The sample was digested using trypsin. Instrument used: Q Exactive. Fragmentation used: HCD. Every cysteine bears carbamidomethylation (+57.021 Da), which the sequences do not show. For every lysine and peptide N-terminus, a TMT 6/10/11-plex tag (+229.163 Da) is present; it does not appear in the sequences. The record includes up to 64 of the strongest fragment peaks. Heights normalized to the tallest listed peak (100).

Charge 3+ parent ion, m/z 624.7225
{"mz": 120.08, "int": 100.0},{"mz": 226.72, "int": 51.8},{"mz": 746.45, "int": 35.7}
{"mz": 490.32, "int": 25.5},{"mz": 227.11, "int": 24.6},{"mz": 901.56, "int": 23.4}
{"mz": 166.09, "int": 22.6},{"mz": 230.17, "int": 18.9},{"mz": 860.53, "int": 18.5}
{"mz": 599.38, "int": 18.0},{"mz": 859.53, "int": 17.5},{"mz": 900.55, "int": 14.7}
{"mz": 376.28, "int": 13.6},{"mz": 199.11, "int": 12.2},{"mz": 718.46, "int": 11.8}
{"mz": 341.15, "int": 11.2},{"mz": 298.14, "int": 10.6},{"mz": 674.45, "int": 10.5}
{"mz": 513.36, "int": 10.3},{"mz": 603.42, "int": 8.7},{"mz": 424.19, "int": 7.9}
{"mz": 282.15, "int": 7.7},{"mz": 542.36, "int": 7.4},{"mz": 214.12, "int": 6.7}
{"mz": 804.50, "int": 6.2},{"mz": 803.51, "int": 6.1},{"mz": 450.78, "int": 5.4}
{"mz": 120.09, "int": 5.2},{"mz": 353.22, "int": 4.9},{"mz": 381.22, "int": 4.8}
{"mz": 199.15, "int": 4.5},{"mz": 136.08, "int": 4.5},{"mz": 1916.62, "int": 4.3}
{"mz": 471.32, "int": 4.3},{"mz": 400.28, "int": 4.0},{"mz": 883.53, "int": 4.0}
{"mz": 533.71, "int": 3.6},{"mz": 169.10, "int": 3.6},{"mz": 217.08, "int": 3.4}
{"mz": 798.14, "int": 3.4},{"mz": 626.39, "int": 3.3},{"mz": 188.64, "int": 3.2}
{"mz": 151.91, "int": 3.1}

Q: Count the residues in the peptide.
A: Its length is 14 residues.

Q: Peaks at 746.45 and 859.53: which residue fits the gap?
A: The gap equals 113.08 and corresponds to leucine or isoleucine (L/I), which has a residue mass of 113.08.

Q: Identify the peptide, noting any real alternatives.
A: LGAAGFIIPEALNK
How sure: confident
Could also be: none

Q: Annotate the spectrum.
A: {"120.08": "F immonium", "199.11": "PE-CO internal", "227.11": "PE internal", "230.17": "cleaved tag", "298.14": "PEA internal", "376.28": "y1", "400.28": "b2", "450.78": "y6^2", "471.32": "b3", "490.32": "y2", "542.36": "b4", "599.38": "b5", "603.42": "y3", "674.45": "y4", "718.46": "a6", "746.45": "b6", "803.51": "y5", "859.53": "b7", "860.53": "b7+i", "883.53": "y6-NH3", "900.55": "y6"}

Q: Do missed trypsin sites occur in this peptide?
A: No missed sites.

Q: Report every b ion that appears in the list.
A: b2, b3, b4, b5, b6 and b7.